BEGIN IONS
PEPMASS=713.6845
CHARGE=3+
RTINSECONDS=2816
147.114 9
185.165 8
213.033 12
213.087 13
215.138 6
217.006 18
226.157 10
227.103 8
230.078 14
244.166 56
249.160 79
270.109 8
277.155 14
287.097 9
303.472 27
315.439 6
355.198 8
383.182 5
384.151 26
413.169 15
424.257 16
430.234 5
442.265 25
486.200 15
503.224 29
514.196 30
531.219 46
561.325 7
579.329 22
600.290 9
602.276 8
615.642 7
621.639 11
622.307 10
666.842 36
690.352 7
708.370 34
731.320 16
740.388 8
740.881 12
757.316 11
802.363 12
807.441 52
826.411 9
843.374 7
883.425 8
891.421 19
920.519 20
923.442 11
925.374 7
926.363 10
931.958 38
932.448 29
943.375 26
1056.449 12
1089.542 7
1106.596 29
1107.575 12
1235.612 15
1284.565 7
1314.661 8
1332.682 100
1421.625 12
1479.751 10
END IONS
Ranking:
1. LYPDGNFPEGEIVEHPTPK | high, 99%
Mods: none | Monoisotopic mass: 2138.0320 Da | Mass error: -0.2 ppm | Backbone bonds with an ion: 13 of 18 | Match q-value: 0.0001 | Protein: Methionine aminopeptidase 2 (und, O61540) | Observed mass: 2138.032 Da | Residues the ladder does not order: L1-Y2, D4-N6, G10-E11, P16-T17
Ion assignments: 147.114 (y1), 244.166 (y2), 442.265 (y4), 579.329 (y5), 708.370 (y6), 807.441 (y7), 920.519 (y8), 1106.596 (y10), 1235.612 (y11), 1332.682 (y12), 666.842 (y12++), 1479.751 (y13), 740.388 (y13++), 883.425 (y16++), 931.958 (y17++), 621.639 (y17+++), 277.155 (b2), 226.157 (y2-H2O), 424.257 (y4-H2O), 561.325 (y5-H2O), 690.352 (y6-H2O), 1089.542 (y10-NH3), 1314.661 (y12-H2O), 923.442 (y17-NH3++), 249.160 (a2), 213.087 (int. PD), 227.103 (int. PE), 270.109 (int. PDG), 287.097 (int. DGN), 384.151 (int. PDGN), 413.169 (int. PEGE), 531.219 (int. PDGNF)

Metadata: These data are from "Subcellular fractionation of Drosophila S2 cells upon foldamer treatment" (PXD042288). The sample material stems from Drosophila melanogaster. Conditions of this sample: material: cultured cells; medium: Schneider's Drosophila medium; time: 48 h. Digestion: trypsin. Spectra were recorded on Q Exactive HF using HCD fragmentation.